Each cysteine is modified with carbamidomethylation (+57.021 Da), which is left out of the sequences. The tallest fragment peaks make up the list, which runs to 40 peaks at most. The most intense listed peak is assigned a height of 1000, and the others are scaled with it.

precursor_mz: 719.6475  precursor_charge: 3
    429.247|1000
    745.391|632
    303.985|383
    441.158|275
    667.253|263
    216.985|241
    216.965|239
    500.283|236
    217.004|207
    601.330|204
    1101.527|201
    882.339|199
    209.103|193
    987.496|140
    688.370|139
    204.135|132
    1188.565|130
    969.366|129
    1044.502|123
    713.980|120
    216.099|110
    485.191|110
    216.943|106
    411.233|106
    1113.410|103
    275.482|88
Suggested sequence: no reliable match
Precursor neutral mass: 2155.921 Da

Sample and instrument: Organism of origin: Bos taurus. The digest was prepared with trypsin. Fragmentation: HCD; instrument: Q Exactive.